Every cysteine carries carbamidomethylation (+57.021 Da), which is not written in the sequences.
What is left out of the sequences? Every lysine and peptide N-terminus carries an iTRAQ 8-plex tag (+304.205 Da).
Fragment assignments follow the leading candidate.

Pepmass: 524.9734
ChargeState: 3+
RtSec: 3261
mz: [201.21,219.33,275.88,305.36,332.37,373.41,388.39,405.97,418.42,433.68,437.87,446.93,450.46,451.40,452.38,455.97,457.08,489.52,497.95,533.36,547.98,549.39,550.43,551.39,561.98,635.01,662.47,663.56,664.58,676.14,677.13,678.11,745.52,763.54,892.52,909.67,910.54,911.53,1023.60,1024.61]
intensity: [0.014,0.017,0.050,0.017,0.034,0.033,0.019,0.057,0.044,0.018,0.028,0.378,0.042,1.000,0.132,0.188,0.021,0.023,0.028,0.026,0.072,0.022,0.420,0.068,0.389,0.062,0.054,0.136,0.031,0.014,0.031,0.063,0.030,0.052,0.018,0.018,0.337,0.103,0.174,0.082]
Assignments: 451.40 [y1] | 550.43 [y2] | 275.88 [y2²⁺] | 663.56 [y3] | 332.37 [y3²⁺] | 405.97 [y4²⁺] | 418.42 [b1] | 533.36 [b2] | 662.47 [b3] | 763.54 [b4] | 910.54 [b5] | 455.97 [b5²⁺] | 1023.60 [b6] | 561.98 [b7²⁺] | 745.52 [b4-H2O] | 373.41 [b4-H2O²⁺] | 446.93 [b5-H2O²⁺] | 452.38 [y1 13C] | 551.39 [y2 13C] | 664.58 [y3 13C] | 911.53 [b5 13C] | 1024.61 [b6 13C]
Top hit: LDETM(+15.99)LVK
How sure: 99%
Next best: none
Mods: oxidation on M5; Calculated mass: 1571.9054 Da; Mass error: -4.5 ppm; Protein: Neurofibromin (Nf1, P97526); Position in protein: 104-111; Neutral mass: 1571.898 Da; Stretches of unproven order: none

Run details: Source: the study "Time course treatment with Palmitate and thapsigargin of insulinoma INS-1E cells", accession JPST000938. organism=Rattus rattus. Conditions of this sample: material: INS-1E insulinoma cells; strain: INS-1E. The sample was digested using trypsin. Mass spectrometer: LTQ Orbitrap Velos. Fragmentation method: CID. The fragment scans are low resolution (about ±0.5 m/z).